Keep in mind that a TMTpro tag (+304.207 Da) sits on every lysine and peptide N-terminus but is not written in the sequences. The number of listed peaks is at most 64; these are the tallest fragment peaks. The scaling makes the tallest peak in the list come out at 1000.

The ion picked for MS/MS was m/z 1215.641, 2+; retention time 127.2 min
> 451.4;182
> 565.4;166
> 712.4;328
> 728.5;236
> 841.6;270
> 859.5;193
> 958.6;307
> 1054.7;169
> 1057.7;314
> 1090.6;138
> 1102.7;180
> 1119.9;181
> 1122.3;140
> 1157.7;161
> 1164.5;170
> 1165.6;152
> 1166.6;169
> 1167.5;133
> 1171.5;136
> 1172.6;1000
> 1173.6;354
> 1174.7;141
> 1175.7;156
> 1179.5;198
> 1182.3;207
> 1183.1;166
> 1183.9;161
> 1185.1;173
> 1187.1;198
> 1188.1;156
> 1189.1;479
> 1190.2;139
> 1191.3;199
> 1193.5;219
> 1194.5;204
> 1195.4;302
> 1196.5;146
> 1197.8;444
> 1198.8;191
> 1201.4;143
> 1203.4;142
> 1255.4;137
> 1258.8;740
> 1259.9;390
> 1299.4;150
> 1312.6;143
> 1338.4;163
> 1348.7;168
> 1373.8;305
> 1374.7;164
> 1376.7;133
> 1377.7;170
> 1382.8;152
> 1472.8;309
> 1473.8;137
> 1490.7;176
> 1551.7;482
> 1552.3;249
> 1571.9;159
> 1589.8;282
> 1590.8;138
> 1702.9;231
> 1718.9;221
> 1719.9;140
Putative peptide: YEDFVVDGFNVLYNK
ID confidence: 99%
Mods: only the fixed ones; From protein: Pyridoxal-dependent decarboxylase domain-containing protein 1 (PDXDC1, Q6P996); Protein's organism: Homo sapiens; Observed mass: 2429.267 Da; Stretches of unproven order: Y1-D3, G8-F9
Peak identities:
y1: 451.4
y2: 565.4
b3: 712.4
y3: 728.5
y4: 841.6
b4: 859.5
b5: 958.6
y6: 1054.7
b6: 1057.7
b7: 1172.6
b7 isotope: 1173.6
y8: 1258.8
y8 isotope: 1259.9
a9: 1348.7
y9: 1373.8
y9 isotope: 1374.7
b9: 1376.7
y10: 1472.8
b10: 1490.7
y11: 1571.9
b11: 1589.8
b11 isotope: 1590.8
b12: 1702.9
y12: 1718.9
y12 isotope: 1719.9

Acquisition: Sample: Homo sapiens. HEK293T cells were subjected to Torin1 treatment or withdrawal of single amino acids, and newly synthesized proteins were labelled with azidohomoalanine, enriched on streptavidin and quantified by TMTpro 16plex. Recorded for this sample: strain: HEK293T; material: cultured cells; extract: AHA-labelled newly synthesized proteins, streptavidin enrichment. Peptides were produced with trypsin as the protease. Fragmentation by CID; spectra measured on Orbitrap Fusion Lumos. Fragment masses are of low resolution, good to about 0.5 m/z.